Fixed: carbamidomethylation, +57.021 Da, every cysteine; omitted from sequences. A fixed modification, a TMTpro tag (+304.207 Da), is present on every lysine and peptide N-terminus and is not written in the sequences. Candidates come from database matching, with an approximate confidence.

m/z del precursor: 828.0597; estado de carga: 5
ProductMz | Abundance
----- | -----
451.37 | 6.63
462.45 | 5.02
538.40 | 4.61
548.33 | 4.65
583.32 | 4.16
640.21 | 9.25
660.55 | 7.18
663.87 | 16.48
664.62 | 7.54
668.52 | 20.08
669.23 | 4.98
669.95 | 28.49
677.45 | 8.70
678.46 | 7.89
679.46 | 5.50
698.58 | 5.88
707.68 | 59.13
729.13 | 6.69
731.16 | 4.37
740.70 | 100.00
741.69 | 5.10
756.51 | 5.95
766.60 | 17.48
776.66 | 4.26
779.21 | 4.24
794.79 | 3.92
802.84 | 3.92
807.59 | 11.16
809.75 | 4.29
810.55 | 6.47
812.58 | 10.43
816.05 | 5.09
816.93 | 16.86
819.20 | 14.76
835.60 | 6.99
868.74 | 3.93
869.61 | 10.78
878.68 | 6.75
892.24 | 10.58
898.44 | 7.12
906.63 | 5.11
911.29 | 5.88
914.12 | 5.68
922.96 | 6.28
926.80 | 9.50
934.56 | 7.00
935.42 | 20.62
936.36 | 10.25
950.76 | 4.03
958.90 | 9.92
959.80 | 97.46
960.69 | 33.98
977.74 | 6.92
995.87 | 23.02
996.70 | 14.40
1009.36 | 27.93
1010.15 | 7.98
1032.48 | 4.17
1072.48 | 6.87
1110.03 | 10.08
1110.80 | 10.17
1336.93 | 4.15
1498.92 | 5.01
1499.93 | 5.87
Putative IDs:
#1 AKDTSSEEVNLSHIVPCEPVPEEKPK (near certain)
Precursor mass error: +0.1 ppm
Intensity explained: 53%
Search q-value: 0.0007
Protein match: Spartin (SPART, Q8N0X7)
Protein positions: 389-414
Protein's organism: Homo sapiens
Stretches of unproven order: A1-D3, T4-E7, V9-N10, P16-E18, P19-V20, P21-K24
Labelled peaks:
ion	m/z
y1	451.37
b3++	462.45
y2	548.33
b7++	664.62
y6++	668.52
b13+++	669.95
b14+++	707.68
b8++	729.13
b15+++	740.70
y8++	766.60
b10++	835.60
b11++	892.24
b3-NH3	906.63
b12++	935.42
y11++	959.80
y12++ or y21+++	1009.36
b15++	1110.03

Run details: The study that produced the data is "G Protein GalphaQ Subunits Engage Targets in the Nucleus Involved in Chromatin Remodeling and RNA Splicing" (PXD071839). The sample material stems from Homo sapiens. The protease used was trypsin. Instrument = Orbitrap Fusion; fragmentation = CID. Fragment m/z values are accurate only to about 0.5.